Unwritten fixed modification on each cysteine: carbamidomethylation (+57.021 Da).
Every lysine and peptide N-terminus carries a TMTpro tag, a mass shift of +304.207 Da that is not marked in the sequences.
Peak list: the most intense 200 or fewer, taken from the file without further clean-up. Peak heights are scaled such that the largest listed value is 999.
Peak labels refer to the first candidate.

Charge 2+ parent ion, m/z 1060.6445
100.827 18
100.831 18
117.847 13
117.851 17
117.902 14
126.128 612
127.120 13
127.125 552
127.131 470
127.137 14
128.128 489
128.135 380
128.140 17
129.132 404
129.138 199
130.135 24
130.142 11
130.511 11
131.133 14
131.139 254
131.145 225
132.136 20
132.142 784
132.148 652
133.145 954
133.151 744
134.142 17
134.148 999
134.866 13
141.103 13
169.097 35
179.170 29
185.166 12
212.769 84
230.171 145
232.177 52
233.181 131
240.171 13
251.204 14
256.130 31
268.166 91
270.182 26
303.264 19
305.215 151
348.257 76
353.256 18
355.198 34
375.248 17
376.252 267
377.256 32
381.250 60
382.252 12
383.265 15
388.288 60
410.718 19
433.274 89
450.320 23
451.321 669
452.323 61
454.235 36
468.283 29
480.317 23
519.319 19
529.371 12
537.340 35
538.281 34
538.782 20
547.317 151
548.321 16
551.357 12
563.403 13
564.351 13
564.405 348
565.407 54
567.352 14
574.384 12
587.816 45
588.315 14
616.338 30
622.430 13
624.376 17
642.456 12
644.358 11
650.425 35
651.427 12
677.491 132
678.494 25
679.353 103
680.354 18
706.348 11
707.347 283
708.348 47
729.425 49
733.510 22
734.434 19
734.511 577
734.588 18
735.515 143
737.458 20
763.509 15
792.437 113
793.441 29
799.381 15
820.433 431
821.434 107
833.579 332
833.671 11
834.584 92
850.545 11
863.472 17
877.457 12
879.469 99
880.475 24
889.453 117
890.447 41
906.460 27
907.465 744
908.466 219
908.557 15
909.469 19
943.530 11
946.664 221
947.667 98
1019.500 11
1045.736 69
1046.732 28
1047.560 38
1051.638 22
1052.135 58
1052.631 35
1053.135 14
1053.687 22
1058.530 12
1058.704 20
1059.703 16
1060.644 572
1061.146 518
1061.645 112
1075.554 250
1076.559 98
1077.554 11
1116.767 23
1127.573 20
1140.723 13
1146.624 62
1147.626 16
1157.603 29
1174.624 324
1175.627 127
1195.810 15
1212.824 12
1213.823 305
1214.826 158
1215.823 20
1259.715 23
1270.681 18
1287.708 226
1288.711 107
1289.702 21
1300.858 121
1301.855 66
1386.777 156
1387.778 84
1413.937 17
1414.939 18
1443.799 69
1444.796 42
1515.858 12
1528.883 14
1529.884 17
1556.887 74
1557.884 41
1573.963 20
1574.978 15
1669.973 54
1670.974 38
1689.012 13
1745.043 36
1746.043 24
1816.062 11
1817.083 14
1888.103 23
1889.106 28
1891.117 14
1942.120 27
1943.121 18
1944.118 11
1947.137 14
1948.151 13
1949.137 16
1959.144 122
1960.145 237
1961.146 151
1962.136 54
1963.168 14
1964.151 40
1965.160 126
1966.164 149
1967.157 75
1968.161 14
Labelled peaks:
451.321  y1
564.405  y2
677.491  y3
734.511  y4
833.579  y5
946.664  y6
1045.736  y7
1116.767  y8
1213.823  y9
1300.858  y10
1413.937  y11
1573.963  y12
1745.043  y14
376.252  b1
433.274  b2
547.317  b3
707.347  b4
820.433  b5
907.465  b6
1075.554  b8
1174.624  b9
1287.708  b10
1386.777  b11
1443.799  b12
1556.887  b13
1669.973  b14
889.453  b6-H2O
1058.530  b8-NH3
1157.603  b9-NH3
1270.681  b10-NH3
348.257  a1
519.319  a3
679.353  a4
792.437  a5
879.469  a6
1047.560  a8
1146.624  a9
1259.715  a10
1528.883  a13
1051.638  precursor-H2O 2+
1052.135  precursor-NH3 2+
1060.644  precursor 2+
141.103  internal PA-CO
169.097  internal PA
256.130  internal SPA
268.166  internal PAV
270.182  internal IVG
355.198  internal SPAV
381.250  internal PAVI
383.265  internal AVIV
480.317  internal PAVIV
537.340  internal PAVIVG
305.215  intact tag
126.128  tag reporter
127.120  tag reporter
127.125  tag reporter
127.131  tag reporter
127.137  tag reporter
128.128  tag reporter
128.135  tag reporter
128.140  tag reporter
129.132  tag reporter
129.138  tag reporter
130.135  tag reporter
130.142  tag reporter
131.133  tag reporter
131.139  tag reporter
131.145  tag reporter
132.136  tag reporter
132.142  tag reporter
132.148  tag reporter
133.145  tag reporter
133.151  tag reporter
134.142  tag reporter
134.148  tag reporter
377.256  b1 13C
382.252  internal PAVI 13C
452.323  y1 13C
548.321  b3 13C
565.407  y2 13C
678.494  y3 13C
680.354  a4 13C
708.348  b4 13C
735.515  y4 13C
793.441  a5 13C
821.434  b5 13C
834.584  y5 13C
880.475  a6 13C
908.466  b6 13C
909.469  b6 13C2
947.667  y6 13C
1046.732  y7 13C
1052.631  precursor-NH3 2+ 13C
1053.135  precursor-NH3 2+ 13C2
1061.146  precursor 2+ 13C
1061.645  precursor 2+ 13C2
1076.559  b8 13C
1077.554  b8 13C2
1147.626  a9 13C
1175.627  b9 13C
1214.826  y9 13C
1215.823  y9 13C2
1288.711  b10 13C
1301.855  y10 13C
1387.778  b11 13C
1414.939  y11 13C
1444.796  b12 13C
1529.884  a13 13C
1557.884  b13 13C
1574.978  y12 13C
1670.974  b14 13C
1746.043  y14 13C
What it could be:
1) AGNCLSPAVIVGLLK | 0.99
Formula: C83[13C]14H168N20[15N]4O25S; Monoisotopic mass: 2119.2684 Da; Error: +2.8 ppm; Explained intensity: 87%; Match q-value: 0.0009; Source protein: D-3-phosphoglycerate dehydrogenase (PHGDH, O43175); Location: 366-380; Species: Homo sapiens; Precursor neutral mass: 2119.274 Da

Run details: Taxonomy: Homo sapiens. Cells heated 3 min at 8 temperatures (41–63 °C), freeze-thaw lysis, soluble fraction digested with Lys-C/trypsin, TMTpro 16-plex labeled (two cell lines per set), HiRIEF fractionation (pI 3-10), nanoLC C18 on Q Exactive HF, DDA top5 HCD. Recorded for this sample: material: cells; health: childhood B cell precursor acute lymphoblastic leukemia; extract: soluble protein after heat treatment; fraction: 57. The peptides come from proteins digested with trypsin. The measurements used Q Exactive HF as the mass spectrometer and HCD for fragmentation.